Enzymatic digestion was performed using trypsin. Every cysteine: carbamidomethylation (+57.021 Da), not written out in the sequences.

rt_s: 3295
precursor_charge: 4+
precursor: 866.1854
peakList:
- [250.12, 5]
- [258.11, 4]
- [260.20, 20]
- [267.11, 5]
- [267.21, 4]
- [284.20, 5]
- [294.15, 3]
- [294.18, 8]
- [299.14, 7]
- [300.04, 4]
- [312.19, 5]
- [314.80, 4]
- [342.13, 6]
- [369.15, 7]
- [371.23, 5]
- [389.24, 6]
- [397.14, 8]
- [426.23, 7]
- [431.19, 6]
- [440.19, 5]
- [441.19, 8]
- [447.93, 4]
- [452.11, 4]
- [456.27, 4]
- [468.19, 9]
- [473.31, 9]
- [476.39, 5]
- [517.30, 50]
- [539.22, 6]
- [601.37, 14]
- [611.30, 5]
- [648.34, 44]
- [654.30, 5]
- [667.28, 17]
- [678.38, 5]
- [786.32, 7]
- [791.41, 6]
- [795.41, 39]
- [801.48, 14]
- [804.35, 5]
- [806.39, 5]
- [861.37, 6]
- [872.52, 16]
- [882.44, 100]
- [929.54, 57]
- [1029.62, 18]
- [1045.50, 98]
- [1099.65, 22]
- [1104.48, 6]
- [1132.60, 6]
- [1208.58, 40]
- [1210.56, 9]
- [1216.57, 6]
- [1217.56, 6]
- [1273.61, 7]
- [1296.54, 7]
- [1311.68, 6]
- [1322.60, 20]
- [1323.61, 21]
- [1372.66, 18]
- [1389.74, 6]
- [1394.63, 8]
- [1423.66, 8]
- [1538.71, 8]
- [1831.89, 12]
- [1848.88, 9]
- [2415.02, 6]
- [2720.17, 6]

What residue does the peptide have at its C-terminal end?
Lysine, K.

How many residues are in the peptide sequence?
32 residues.

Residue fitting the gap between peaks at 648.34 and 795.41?
The residue matching the gap of 147.07 is phenylalanine (F), residue mass 147.07.

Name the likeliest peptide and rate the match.
GSDHAAQHGIELGVKIPTINTNYYSFMGAELK, high, 99%

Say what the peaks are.
258.11: int GAE
260.20: y2
369.15: a4
371.23: y3-H2O
389.24: y3
397.14: b4
426.23: int PTIN
431.19: b9++
440.19: a5
468.19: b5
517.30: y5
539.22: b6
648.34: y6
667.28: b7
786.32: b8-H2O
795.41: y7
804.35: b8
861.37: b9
882.44: y8
1045.50: y9
1208.58: y10
1216.57: b12
1217.56: b12 isotope
1273.61: b13
1322.60: y11
1323.61: y11 isotope
1372.66: b14
1423.66: y12
1831.89: y16-NH3
1848.88: y16

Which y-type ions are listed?
y2, y3, y5, y6, y7, y8, y9, y10, y11, y12 and y16.